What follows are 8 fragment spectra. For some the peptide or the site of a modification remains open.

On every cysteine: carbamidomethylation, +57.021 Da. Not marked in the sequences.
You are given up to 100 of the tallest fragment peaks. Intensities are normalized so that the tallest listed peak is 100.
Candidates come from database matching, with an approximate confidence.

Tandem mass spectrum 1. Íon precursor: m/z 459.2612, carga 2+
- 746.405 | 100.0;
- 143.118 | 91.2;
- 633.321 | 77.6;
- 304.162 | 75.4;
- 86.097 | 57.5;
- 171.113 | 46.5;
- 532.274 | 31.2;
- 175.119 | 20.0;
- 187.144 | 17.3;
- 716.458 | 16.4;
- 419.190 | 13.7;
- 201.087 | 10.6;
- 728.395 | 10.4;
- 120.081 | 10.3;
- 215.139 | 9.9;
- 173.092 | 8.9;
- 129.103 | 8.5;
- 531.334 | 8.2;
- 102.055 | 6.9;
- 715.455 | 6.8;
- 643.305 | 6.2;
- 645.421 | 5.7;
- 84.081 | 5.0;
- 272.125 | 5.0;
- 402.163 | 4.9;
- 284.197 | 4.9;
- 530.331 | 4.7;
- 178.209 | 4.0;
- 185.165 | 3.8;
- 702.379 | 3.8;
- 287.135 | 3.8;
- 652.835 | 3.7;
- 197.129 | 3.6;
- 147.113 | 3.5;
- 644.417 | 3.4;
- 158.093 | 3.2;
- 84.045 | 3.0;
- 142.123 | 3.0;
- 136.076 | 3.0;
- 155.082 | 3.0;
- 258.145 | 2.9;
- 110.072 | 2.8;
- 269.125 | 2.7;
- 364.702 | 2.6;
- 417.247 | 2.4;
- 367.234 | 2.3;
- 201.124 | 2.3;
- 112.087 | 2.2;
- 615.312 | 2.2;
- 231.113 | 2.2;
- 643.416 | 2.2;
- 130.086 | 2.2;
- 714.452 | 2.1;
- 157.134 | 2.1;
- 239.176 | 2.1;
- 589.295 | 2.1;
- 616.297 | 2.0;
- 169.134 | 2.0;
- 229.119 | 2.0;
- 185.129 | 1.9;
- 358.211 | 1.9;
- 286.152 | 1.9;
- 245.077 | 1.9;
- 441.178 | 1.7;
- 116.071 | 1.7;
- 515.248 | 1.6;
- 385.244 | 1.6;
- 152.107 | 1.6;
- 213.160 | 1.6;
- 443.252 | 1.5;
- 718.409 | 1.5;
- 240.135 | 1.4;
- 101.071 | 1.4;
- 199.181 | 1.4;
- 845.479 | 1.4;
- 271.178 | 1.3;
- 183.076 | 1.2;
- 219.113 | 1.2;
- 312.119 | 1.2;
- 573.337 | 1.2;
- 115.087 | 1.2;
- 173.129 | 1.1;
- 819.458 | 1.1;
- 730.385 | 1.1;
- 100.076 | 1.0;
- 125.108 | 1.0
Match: unknown

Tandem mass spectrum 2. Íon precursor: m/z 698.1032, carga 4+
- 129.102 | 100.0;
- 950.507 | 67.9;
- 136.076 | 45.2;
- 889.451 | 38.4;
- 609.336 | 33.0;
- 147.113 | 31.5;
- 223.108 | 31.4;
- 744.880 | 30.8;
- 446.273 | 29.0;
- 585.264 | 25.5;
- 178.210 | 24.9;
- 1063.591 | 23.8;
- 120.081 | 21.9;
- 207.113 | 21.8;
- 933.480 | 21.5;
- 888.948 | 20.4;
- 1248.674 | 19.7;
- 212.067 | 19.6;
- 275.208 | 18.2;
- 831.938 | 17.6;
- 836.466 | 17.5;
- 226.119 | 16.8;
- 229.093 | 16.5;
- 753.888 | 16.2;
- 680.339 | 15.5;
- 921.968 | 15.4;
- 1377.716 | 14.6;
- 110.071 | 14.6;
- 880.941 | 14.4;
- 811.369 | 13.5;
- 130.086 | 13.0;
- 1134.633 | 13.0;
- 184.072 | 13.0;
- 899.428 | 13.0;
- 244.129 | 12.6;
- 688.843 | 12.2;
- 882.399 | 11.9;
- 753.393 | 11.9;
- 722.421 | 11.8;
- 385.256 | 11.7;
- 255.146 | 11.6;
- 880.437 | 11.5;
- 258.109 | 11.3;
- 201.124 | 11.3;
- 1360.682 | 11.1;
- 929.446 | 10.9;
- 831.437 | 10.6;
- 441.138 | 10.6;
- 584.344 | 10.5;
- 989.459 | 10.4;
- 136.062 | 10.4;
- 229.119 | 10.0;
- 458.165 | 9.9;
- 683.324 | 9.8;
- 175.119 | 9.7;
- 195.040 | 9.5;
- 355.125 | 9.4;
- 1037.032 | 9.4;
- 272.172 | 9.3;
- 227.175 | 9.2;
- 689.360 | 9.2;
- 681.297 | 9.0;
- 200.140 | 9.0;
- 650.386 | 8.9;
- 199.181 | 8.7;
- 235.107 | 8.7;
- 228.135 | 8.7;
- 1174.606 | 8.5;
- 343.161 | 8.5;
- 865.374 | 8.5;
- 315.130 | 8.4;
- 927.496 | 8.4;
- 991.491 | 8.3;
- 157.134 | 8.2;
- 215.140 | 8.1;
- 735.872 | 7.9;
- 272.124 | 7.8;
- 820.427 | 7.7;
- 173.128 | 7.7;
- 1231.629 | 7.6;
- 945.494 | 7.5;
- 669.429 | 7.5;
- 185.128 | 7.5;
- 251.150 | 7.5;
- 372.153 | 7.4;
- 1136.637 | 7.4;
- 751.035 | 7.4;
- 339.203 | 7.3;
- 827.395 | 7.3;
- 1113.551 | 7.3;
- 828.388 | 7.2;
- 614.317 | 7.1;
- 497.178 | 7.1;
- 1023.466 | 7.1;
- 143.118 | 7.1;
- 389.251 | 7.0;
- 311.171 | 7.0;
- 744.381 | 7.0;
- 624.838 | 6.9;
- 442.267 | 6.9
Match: not identified

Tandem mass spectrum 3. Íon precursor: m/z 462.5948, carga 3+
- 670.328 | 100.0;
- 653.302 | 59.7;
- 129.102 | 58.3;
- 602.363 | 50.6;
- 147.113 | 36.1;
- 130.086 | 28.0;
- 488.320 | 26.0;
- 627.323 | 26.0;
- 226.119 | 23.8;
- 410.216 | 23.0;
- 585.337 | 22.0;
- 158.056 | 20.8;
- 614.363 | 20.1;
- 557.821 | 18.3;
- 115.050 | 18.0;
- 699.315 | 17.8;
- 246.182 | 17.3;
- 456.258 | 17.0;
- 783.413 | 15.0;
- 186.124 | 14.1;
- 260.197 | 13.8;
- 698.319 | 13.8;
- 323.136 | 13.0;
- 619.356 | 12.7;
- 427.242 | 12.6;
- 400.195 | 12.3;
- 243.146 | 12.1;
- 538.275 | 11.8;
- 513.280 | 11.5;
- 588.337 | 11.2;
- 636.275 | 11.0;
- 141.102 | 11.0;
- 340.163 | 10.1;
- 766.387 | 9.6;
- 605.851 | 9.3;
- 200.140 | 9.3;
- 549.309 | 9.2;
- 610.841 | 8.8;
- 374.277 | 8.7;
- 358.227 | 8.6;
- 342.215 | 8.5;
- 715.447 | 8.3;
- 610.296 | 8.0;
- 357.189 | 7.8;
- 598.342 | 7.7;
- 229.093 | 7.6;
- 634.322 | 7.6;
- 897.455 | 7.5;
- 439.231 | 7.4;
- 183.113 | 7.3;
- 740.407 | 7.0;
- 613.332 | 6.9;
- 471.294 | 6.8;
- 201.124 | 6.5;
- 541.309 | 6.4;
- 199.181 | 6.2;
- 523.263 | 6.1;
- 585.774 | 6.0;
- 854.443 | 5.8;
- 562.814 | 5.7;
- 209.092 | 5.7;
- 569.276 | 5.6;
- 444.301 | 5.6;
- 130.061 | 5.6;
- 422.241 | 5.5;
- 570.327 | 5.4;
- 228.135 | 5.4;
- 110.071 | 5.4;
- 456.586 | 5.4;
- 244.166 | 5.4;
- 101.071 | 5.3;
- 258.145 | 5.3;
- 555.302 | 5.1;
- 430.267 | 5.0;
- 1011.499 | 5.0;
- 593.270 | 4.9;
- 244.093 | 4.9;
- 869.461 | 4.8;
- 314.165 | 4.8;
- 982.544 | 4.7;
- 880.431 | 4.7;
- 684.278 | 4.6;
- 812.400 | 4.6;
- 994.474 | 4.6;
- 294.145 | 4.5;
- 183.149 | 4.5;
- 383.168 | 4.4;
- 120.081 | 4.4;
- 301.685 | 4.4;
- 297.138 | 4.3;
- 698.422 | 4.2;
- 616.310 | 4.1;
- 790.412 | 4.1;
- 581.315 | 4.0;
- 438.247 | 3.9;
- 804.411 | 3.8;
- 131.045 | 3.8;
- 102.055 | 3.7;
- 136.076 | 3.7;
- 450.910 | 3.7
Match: no confident match

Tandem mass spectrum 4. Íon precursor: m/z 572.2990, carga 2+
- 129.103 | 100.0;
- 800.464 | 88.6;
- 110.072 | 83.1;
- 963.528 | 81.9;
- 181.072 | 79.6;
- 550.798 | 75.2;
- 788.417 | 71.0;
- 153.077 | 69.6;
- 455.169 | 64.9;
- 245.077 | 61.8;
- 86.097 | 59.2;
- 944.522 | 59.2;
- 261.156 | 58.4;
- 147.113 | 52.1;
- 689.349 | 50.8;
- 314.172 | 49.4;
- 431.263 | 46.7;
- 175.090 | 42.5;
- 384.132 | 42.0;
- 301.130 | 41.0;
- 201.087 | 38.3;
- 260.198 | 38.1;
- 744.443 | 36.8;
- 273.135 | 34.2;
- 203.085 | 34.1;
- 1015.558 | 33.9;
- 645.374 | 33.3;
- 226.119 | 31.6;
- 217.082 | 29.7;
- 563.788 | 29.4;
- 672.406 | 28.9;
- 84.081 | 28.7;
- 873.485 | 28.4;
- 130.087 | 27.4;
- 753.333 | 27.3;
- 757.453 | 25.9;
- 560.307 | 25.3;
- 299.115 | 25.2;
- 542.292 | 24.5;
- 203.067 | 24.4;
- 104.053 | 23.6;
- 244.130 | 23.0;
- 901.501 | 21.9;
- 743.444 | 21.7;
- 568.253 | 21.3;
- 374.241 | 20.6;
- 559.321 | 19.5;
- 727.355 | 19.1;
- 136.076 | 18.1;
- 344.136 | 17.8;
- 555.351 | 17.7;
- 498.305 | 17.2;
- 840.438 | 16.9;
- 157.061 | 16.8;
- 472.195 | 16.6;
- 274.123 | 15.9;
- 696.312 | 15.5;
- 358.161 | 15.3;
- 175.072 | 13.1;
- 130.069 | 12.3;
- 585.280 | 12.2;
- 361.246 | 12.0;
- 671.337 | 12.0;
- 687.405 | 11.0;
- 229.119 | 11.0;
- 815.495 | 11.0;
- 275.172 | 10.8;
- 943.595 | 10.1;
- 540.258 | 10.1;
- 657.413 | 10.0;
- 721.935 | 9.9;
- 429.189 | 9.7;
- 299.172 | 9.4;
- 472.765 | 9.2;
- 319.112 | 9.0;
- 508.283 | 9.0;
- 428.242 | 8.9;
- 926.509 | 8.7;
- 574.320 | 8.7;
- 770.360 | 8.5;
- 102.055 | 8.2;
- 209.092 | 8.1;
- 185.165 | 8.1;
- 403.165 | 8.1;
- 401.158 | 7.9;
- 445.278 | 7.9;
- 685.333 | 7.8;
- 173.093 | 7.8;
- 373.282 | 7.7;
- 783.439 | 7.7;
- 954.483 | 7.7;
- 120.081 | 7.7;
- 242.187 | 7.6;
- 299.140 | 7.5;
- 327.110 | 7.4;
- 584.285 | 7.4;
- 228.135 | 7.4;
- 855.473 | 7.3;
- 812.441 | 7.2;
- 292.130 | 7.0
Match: [+42.0106]-HYGALQGLNK via the M+1 peak [very likely]
Peak identities: 84.081 = immonium K-17, 86.097 = immonium L/I, 110.072 = immonium H, 129.103 = y1-18, 130.087 = y1-17, 136.076 = immonium Y, 147.113 = y1, 244.130 = y2-17, 261.156 = y2, 292.130 = int YGA, 299.172 = int LQG, 374.241 = y3, 431.263 = y4, 542.292 = y5-17, 559.321 = y5, 584.285 = b5, 585.280 = b5+i, 672.406 = y6, 743.444 = y7, 744.443 = y7+i, 783.439 = y8-17, 800.464 = y8, 963.528 = y9

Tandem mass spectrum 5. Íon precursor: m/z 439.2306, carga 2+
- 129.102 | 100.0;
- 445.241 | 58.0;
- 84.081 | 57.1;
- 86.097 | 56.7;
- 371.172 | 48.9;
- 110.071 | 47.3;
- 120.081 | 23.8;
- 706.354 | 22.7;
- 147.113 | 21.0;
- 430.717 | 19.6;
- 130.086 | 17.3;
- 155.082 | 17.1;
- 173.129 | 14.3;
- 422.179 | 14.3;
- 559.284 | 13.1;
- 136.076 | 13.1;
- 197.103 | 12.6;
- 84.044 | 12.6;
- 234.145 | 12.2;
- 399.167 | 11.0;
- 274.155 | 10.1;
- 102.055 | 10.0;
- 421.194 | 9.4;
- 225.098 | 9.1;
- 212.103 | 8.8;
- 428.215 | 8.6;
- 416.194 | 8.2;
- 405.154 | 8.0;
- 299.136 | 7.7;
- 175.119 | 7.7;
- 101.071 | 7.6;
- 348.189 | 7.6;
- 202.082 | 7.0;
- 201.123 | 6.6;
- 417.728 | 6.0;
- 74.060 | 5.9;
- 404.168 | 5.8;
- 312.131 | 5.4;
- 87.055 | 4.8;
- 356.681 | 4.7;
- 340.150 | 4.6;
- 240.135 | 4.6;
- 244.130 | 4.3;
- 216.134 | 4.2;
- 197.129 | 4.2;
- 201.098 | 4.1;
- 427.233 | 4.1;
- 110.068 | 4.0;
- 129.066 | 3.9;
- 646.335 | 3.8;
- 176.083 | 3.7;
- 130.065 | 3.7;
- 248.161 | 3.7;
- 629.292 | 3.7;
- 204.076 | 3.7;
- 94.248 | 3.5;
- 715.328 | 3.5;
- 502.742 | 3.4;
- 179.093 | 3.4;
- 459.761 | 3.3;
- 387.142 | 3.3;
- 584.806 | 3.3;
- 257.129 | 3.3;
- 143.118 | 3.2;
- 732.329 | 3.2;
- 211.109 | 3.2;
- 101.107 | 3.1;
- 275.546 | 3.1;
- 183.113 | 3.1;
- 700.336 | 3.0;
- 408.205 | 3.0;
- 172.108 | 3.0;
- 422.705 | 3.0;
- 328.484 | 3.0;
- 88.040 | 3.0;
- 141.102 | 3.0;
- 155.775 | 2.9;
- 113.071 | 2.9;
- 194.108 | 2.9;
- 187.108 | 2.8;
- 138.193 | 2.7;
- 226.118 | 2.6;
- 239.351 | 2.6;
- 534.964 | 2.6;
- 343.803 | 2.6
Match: no peptide assigned

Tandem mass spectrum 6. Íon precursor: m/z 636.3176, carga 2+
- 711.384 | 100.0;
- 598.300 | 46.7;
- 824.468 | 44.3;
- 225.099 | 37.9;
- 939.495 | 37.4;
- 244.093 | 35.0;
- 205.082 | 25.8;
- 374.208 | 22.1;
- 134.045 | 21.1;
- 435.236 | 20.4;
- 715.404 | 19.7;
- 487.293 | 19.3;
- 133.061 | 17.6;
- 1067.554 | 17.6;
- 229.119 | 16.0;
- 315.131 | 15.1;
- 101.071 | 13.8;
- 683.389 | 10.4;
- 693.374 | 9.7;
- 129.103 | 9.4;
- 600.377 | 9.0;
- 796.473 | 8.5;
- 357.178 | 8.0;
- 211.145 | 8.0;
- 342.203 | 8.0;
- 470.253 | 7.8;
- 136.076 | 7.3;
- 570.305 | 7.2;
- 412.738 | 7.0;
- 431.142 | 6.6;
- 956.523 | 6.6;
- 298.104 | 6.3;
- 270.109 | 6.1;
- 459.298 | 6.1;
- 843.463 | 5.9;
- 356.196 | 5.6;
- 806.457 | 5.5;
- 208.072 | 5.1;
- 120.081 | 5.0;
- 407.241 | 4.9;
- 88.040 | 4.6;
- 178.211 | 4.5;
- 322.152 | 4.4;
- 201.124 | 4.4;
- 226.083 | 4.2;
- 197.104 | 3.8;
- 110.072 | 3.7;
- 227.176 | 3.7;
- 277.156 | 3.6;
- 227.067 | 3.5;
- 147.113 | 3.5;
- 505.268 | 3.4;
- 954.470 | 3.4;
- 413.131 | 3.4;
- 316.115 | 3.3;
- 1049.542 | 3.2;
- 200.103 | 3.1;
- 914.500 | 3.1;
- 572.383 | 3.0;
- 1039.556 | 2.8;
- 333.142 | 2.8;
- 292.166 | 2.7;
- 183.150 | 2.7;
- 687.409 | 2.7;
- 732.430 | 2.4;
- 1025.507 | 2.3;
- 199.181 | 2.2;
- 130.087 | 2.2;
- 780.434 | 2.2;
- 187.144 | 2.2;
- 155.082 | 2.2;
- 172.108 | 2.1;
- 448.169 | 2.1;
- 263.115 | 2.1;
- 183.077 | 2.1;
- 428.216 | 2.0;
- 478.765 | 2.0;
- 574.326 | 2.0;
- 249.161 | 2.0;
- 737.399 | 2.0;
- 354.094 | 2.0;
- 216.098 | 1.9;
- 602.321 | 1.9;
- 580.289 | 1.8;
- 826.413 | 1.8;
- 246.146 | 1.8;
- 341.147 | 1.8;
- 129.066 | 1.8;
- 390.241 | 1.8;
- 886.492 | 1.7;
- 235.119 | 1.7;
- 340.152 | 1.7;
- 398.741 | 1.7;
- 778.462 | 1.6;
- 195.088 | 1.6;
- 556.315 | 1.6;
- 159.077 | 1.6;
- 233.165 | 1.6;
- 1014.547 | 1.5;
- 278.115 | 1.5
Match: SHPLYLLN[+0.9840]QAD [near certain]
Peak identities: 88.040 = immonium D, 101.071 = immonium Q, 110.072 = immonium H, 134.045 = y1, 136.076 = immonium Y, 172.108 = int QA-28, 183.150 = int PL-28, 197.104 = a2, 199.181 = int LL-28, 200.103 = int QA, 201.124 = int LN[+0.9840]-28, 205.082 = y2, 211.145 = int PL, 216.098 = int N[+0.9840]Q-28, 225.099 = b2, 227.176 = int LL, 229.119 = int LN[+0.9840], 235.119 = int HP, 244.093 = int N[+0.9840]Q, 249.161 = int LY-28, 277.156 = int LY, 315.131 = y3-18, 316.115 = y3-17, 322.152 = b3, 333.142 = y3, 342.203 = int LLN[+0.9840], 356.196 = b6^2, 357.178 = int LN[+0.9840]Q, 374.208 = int PLY, 390.241 = int LYL, 407.241 = a4, 412.738 = b7^2, 428.216 = int LN[+0.9840]QA, 431.142 = y4-17, 435.236 = b4, 448.169 = y4, 470.253 = b8^2, 487.293 = int PLYL, 505.268 = int YLLN[+0.9840], 570.305 = a5, 580.289 = b5-18, 598.300 = b5, 600.377 = int PLYLL, 683.389 = a6, 693.374 = b6-18, 711.384 = b6, 715.404 = int PLYLLN[+0.9840], 796.473 = a7, 806.457 = b7-18, 824.468 = b7, 939.495 = b8, 1039.556 = a9, 1049.542 = b9-18, 1067.554 = b9

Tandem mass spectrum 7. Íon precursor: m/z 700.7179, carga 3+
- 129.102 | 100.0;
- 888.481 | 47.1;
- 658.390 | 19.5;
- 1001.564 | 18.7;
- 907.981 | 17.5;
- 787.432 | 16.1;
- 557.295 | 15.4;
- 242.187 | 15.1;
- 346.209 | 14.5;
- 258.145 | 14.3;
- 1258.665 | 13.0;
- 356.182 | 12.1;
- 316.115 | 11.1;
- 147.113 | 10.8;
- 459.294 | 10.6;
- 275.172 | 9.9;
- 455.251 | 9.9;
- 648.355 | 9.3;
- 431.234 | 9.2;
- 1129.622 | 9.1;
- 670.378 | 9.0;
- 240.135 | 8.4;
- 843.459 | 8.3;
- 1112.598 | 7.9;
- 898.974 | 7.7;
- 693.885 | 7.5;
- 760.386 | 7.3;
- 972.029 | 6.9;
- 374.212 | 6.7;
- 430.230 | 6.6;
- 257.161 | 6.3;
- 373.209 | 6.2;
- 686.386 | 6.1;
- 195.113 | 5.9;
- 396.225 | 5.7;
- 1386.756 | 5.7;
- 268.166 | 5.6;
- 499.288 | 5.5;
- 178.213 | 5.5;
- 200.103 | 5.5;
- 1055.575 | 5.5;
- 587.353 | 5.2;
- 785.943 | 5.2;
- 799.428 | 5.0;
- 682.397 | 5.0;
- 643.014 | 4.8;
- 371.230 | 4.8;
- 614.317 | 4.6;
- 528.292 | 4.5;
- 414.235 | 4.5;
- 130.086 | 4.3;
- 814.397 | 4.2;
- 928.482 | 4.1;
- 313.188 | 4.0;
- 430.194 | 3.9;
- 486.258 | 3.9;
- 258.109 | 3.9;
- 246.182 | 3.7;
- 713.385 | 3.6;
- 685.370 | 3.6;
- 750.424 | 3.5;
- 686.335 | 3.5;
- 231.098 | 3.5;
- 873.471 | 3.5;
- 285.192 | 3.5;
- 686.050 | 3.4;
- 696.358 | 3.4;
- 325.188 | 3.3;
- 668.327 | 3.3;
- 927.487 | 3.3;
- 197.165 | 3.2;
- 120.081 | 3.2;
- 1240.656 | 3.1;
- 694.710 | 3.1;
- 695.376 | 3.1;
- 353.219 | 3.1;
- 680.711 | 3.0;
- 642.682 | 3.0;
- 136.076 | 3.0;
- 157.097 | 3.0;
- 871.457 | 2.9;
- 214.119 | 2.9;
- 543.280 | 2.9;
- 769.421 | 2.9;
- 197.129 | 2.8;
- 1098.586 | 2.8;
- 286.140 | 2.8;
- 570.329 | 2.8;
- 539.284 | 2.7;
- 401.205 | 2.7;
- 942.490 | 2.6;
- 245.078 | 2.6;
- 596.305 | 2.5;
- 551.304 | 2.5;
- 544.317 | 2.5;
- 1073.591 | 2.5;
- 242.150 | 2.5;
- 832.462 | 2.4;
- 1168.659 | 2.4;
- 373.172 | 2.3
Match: [+42.0106]-LKEDAIKEQITEAQLAQK via the M+2 peak [near certain]
Peak identities: 129.102 = y1-18, 130.086 = y1-17, 147.113 = y1, 257.161 = y2-18, 258.145 = y2-17, 275.172 = y2, 313.188 = int AQL, 316.115 = int EDA, 346.209 = y3, 353.219 = int IKE-18, 371.230 = int IKE, 373.172 = int KED, 430.194 = int TEAQ, 459.294 = y4, 499.288 = int IKEQ, 570.329 = y5-17, 587.353 = y5, 648.355 = y17^3, 658.390 = y6, 685.370 = y12-17^2, 693.885 = y12^2, 750.424 = y13^2, 769.421 = y7-18, 785.943 = y14^2, 787.432 = y7, 843.459 = y15^2, 871.457 = y8-17, 888.481 = y8, 898.974 = y16-18^2, 907.981 = y16^2, 972.029 = y17^2, 1001.564 = y9, 1112.598 = y10-17, 1129.622 = y10, 1240.656 = y11-18, 1258.665 = y11, 1386.756 = y12

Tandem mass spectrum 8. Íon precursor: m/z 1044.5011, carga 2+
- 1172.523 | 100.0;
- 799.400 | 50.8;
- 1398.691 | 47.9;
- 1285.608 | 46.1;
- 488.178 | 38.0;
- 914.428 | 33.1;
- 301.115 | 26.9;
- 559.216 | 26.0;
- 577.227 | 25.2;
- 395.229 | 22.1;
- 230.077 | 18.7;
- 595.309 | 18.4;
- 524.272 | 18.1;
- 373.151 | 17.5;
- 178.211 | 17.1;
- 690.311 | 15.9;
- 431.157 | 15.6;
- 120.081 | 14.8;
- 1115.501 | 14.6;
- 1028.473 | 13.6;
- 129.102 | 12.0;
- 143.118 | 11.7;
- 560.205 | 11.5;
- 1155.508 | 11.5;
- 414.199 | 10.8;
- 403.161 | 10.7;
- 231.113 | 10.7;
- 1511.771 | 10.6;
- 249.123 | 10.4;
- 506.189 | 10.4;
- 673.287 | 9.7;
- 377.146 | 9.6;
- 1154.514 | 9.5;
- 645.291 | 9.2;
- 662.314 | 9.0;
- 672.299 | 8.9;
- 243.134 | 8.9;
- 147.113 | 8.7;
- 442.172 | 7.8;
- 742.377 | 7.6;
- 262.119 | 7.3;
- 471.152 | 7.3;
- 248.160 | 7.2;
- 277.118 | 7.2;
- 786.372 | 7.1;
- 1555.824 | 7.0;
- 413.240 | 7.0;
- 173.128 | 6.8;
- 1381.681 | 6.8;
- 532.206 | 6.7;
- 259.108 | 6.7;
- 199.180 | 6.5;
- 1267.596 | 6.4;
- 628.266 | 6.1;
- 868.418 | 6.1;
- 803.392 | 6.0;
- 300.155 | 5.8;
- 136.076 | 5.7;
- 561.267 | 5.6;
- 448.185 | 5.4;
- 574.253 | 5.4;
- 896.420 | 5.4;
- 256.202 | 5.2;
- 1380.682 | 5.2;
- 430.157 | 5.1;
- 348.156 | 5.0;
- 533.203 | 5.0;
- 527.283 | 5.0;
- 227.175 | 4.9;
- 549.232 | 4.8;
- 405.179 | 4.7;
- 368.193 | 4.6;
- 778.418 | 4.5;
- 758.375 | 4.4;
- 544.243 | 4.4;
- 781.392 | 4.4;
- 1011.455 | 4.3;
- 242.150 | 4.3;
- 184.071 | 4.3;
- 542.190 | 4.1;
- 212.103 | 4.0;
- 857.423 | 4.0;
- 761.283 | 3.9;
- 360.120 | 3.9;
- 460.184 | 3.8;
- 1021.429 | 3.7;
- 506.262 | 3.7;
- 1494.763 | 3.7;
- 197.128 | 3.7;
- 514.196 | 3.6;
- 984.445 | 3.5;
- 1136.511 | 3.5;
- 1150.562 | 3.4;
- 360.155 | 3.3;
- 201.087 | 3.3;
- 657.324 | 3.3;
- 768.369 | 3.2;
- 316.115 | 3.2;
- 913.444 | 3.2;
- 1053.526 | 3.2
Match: EFNDAILIGSNN[+0.9840]GFAEFTK [very likely]
Peak identities: 120.081 = immonium F, 129.102 = y1-18, 147.113 = y1, 199.180 = int IL-28, 201.087 = int AE, 227.175 = int IL, 230.077 = int ND, 248.160 = y2, 249.123 = a2, 259.108 = b2-18, 262.119 = int FN, 277.118 = b2, 300.155 = int DAI, 301.115 = int NDA, 348.156 = int FAE, 373.151 = b3-18, 377.146 = int FND, 395.229 = y3, 405.179 = int GFAE, 413.240 = int DAIL, 414.199 = int NDAI, 448.185 = int FNDA, 488.178 = b4-18, 506.189 = b4, 506.262 = y4-18, 524.272 = y4, 549.232 = a5, 559.216 = b5-18, 560.205 = b5-17, 577.227 = b5, 595.309 = y5, 662.314 = a6, 672.299 = b6-18, 673.287 = b6-17, 690.311 = b6, 742.377 = y6, 781.392 = y7-18, 786.372 = b7-17, 799.400 = y7, 803.392 = b7, 896.420 = y8-18, 914.428 = y8, 1028.473 = y9, 1115.501 = y10, 1154.514 = y11-18, 1155.508 = y11-18+i, 1172.523 = y11, 1267.596 = y12-18, 1285.608 = y12, 1380.682 = y13-18, 1381.681 = y13-18+i, 1398.691 = y13, 1511.771 = y14

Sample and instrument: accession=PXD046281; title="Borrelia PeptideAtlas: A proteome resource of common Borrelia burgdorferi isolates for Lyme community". Material from Borreliella burgdorferi was analysed. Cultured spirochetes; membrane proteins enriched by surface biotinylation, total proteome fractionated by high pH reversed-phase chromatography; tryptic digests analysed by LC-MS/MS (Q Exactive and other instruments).